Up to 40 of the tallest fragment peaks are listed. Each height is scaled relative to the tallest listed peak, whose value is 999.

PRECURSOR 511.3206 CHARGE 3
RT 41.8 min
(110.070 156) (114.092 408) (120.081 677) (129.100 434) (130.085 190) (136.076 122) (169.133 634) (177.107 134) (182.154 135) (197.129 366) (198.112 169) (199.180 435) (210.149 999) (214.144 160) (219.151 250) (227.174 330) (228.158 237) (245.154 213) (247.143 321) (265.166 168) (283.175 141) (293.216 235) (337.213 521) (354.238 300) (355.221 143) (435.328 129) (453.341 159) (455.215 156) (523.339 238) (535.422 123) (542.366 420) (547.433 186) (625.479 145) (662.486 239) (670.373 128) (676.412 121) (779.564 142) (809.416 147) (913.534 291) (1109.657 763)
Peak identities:
mz,ion
542.366,y5+
913.534,y8+ +EEL
1109.657,y10+ +PV
227.174,b2+ +IL
130.085,y1-NH3+
199.180,a2+
283.175,internal PGK
455.215,internal PVEE
Suggested sequence: ILPVPVEELPGKLK (90%)
Modified residues: none
Mass error: +0.9 ppm
Matched intensity: 24%
Bond coverage: 4 of 13
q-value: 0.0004
Order taken from the database: P3-V4, P5-V6, E7-L9, P10-K14

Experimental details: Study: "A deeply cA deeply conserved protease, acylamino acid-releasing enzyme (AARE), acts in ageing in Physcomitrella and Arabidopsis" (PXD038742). Protonema extracts; anti-GFP (GFP-Trap) immunoprecipitation of Citrine-tagged AARE; SDS-PAGE band excision or on-bead trypsin digestion, C18 StageTips; nanoLC-MS/MS on Orbitrap Q Exactive Plus; Mascot and MaxQuant label-free quantification. Conditions of this sample: organism: Physcomitrella patens. The digest was prepared with trypsin.